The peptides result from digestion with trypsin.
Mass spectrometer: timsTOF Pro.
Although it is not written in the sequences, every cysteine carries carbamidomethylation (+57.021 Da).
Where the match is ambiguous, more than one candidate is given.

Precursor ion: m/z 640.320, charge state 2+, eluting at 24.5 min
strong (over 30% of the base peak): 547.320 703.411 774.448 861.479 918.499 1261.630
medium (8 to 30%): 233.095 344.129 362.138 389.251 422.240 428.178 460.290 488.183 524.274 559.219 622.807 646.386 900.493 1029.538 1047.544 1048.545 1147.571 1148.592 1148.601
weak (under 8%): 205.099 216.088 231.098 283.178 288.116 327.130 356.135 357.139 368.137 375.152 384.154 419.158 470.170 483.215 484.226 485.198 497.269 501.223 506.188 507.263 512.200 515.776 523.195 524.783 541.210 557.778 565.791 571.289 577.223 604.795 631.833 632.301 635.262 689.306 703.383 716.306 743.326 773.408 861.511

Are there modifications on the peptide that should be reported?
No, there is none to report.

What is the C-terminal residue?
Arginine (R).

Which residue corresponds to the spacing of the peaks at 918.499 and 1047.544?
Delta = 129.045; match: glutamate (E) (residue mass 129.043).

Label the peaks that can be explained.
m/z 389.25: y3 +TLR
m/z 460.29: y4 +A
m/z 547.32: y5 +S
m/z 646.39: y6 +V
m/z 703.41: y7 +G
m/z 774.45: y8 +A
m/z 861.48: y9 +S
m/z 918.50: y10 +G
m/z 1047.54: y11 +E
m/z 524.27: y11^2+
m/z 1148.59: y12 +T
m/z 233.10: b2 +MT
m/z 362.14: b3 +E
m/z 419.16: b4 +G
m/z 506.19: b5 +S
m/z 577.22: b6 +A
m/z 422.24: y9-H2O^2+
m/z 900.49: y10-H2O
m/z 1029.54: y11-H2O
m/z 565.79: y12-H2O^2+
m/z 344.13: b3-H2O
m/z 488.18: b5-H2O
m/z 559.22: b6-H2O
m/z 205.10: a2
m/z 231.10: int. TE
m/z 288.12: int. TEG
m/z 375.15: int. TEGS

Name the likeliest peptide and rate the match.
MTEGSAGVSATLR
Reliability: confident, 99%
Competing matches: -

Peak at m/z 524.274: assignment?
m/z 524.274 is labelled y11^2+, which refers to the last 11 residues (EGSAGVSATLR), charge 2+.

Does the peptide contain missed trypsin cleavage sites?
Zero missed sites.

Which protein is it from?
Conserved transmembrane protein (CCNA_02679, A0A0H3CCQ7), residues 1 to 13.

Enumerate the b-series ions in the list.
b2, b3, b4, b5 and b6.